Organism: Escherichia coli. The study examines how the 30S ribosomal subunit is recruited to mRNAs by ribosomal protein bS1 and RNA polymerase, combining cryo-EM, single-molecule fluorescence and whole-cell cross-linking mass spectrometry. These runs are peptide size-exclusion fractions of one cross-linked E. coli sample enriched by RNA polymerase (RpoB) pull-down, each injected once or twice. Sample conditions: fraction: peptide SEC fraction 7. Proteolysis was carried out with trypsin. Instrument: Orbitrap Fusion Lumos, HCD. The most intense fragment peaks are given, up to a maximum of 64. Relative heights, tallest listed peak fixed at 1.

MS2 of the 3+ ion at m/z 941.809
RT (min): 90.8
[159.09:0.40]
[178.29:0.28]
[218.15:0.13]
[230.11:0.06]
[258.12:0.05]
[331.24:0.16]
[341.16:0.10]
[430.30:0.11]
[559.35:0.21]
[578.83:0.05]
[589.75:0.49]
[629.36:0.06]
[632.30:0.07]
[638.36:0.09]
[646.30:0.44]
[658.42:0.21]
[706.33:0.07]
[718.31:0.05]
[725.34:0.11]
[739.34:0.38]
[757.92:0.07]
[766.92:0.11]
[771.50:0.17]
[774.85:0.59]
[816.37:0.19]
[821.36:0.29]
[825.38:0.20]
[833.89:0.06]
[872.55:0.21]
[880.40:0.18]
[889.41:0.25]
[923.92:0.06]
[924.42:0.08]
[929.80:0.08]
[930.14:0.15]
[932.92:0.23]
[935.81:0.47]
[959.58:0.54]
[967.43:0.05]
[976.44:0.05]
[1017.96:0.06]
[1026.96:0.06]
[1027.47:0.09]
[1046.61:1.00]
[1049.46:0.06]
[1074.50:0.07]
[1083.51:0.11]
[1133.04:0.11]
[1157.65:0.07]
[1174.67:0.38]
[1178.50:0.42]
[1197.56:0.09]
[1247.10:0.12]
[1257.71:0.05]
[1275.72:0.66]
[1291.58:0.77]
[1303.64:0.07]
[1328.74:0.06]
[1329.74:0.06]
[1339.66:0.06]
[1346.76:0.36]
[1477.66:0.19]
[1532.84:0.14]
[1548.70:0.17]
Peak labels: imm W at 159.09 | y2 at 218.15 | internal-TQ at 230.11 | internal-WA at 258.12 | y3 at 331.24 | b3 at 341.16 | y4 at 430.30 | y5 at 559.35 | y11-H2O^2+ at 578.83 | b10^2+ at 589.75 | y12-H2O^2+ at 629.36 | y12^2+ at 638.36 | b11^2+ at 646.30 | y6 at 658.42 | b6 at 706.33 | b12^2+ at 739.34 | y14-H2O^2+ at 757.92 | y14^2+ at 766.92 | y7 at 771.50 | b13^2+ at 774.85 | b14-H2O^2+ at 816.37 | b7 at 821.36 | b14^2+ at 825.38 | y8 at 872.55 | b15-H2O^2+ at 880.40 | b15^2+ at 889.41 | b16-H2O^2+ at 923.92 | b16-H2O^2+ isotope at 924.42 | b16^2+ at 932.92 | p-H2O^3+ at 935.81 | y9 at 959.58 | b17-H2O^2+ at 967.43 | b17^2+ at 976.44 | b18-H2O^2+ at 1017.96 | b18^2+ at 1026.96 | b18^2+ isotope at 1027.47 | y10 at 1046.61 | b9 at 1049.46 | b19-H2O^2+ at 1074.50 | b19^2+ at 1083.51 | b20^2+ at 1133.04 | y11-NH3 at 1157.65 | y11 at 1174.67 | b10 at 1178.50 | b21^2+ at 1197.56 | b22^2+ at 1247.10 | y12-H2O at 1257.71 | y12 at 1275.72 | b11 at 1291.58 | b23^2+ at 1303.64 | y13-H2O at 1328.74 | y13-NH3 at 1329.74 | y13 at 1346.76 | b12 at 1477.66 | y14 at 1532.84 | b13 at 1548.70
Best match: PGWVEHDPMEIWATQSSTLVEVLAK (99%)
Cleavages seen: 18 of 24
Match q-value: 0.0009
Measured neutral mass: 2822.405 Da
Order taken from the database: P1-W3, V4-H6, P8-M9, A24-K25